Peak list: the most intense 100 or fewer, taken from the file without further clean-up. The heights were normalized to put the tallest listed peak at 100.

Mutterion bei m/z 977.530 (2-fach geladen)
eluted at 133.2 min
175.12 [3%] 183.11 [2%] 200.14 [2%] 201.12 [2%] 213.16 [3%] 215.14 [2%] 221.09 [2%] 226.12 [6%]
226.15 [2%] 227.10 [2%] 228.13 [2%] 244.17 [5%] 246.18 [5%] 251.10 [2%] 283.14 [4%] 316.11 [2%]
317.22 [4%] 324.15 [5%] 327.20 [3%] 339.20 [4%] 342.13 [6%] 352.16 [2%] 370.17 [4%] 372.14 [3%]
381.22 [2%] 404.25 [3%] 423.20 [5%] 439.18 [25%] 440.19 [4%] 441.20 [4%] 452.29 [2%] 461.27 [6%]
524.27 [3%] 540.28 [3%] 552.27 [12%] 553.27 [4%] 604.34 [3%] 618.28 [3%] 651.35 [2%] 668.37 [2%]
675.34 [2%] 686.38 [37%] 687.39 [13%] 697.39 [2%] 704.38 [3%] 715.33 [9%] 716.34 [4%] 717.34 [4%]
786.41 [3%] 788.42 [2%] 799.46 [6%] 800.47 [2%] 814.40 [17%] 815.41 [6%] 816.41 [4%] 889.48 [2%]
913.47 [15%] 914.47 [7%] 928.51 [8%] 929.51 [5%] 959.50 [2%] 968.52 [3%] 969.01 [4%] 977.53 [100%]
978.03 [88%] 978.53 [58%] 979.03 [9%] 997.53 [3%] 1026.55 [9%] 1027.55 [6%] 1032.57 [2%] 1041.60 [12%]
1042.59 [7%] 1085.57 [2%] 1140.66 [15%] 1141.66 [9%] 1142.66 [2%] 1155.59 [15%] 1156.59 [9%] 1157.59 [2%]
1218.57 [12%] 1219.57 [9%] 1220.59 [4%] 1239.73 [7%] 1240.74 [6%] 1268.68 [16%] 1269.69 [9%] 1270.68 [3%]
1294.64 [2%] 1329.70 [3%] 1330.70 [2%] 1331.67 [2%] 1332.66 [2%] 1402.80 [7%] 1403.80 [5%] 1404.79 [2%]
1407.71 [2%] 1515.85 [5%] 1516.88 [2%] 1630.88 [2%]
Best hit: PPEDIYVVIEIPQGSAVK, probability 0.99
Formula: C90H144N20O28; Monoisotopic mass: 1953.0459 Da; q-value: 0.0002; Protein's organism: Aquifex aeolicus; Stretches of unproven order: P1-E3, P12-Q13, V17-K18
Annotated peaks:
213.16 internal VI
226.12 internal PQ
227.10 internal PE
246.18 y2
283.14 internal PQG
317.22 y3
324.15 b3
339.20 internal IPQ
342.13 internal PED
370.17 internal PQGS
404.25 y4
439.18 b4
440.19 b4 13C
461.27 y5
524.27 a5
540.28 internal PQGSAV
552.27 b5
553.27 b5 13C
618.28 internal PEDIY
668.37 y7-H2O
686.38 y7
715.33 b6
716.34 b6 13C
717.34 b6 13C2
799.46 y8
800.47 y8 13C
814.40 b7
913.47 b8
914.47 b8 13C
928.51 y9
929.51 y9 13C
968.52 precursor-H2O^2+
969.01 precursor-H2O^2+ 13C
977.53 precursor^2+
978.03 precursor^2+ 13C
978.53 precursor^2+ 13C2
979.03 precursor^2+ 13C3
1026.55 b9
1027.55 b9 13C
1041.60 y10
1042.59 y10 13C
1140.66 y11
1141.66 y11 13C
1142.66 y11 13C2
1155.59 b10
1156.59 b10 13C
1157.59 b10 13C2
1239.73 y12
1240.74 y12 13C
1268.68 b11
1269.69 b11 13C
1270.68 b11 13C2
1402.80 y13
1403.80 y13 13C
1404.79 y13 13C2

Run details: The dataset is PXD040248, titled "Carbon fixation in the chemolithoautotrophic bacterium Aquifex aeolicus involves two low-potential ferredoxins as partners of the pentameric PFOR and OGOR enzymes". The sample was taken from Aquifex aeolicus. Sample conditions: strain: VF5; material: cells; medium: SME mineral medium with thiosulfate under H2/CO2; time: late exponential phase; extract: total protein extract (5% SDS), S-Trap digestion. Protease for the digest: trypsin. The instrument was Q Exactive, and the fragmentation method was HCD.